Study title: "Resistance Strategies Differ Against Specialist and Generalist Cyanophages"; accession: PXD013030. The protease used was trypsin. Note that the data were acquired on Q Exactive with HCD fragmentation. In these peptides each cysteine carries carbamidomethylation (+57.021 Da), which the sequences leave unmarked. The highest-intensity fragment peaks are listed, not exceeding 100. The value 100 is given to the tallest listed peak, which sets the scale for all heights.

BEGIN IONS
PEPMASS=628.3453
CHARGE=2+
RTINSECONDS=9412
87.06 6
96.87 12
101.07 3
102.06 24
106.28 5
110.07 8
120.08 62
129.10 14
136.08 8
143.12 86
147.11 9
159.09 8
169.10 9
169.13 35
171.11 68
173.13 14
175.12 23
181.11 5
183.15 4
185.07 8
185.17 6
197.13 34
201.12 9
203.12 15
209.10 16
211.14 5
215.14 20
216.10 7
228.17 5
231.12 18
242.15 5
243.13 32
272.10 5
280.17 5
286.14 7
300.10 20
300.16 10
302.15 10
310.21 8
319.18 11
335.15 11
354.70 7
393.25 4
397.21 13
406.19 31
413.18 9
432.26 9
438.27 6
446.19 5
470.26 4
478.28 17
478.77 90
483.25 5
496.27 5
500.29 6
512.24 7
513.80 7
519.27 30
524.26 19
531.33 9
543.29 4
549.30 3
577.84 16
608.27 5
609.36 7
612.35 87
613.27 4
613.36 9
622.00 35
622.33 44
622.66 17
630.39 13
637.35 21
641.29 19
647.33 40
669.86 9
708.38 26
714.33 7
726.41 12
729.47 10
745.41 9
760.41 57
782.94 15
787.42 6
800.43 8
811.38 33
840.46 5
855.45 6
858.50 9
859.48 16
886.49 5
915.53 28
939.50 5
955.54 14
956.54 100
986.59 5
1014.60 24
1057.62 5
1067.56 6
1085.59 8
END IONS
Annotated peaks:
175.12: y1
335.15: y2
406.19: y3
519.27: y4
647.33: y5
760.41: y6
859.48: y7
956.54: y8
478.77: y8 2+
1085.59: y9
543.29: y9 2+
171.11: b2
300.16: b3
397.21: b4
496.27: b5
609.36: b6
939.50: y8-NH3
470.26: y8-NH3 2+
1067.56: y9-H2O
143.12: a2
310.21: internal-PVL
438.27: internal-PVLQ
101.07: imm. Q
102.06: imm. E
ID: GLEPVLQLACR (prob. 0.99)
Explained intensity: 38%
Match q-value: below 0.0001
Further peaks fit a co-eluting peptide: LEVGEVVVGTVR/2 at m/z 628.87, with b2 243.13, y4 432.26, y5 531.33, y6 630.39, b7 726.41, y7 729.47, y9 915.53, y10 1014.60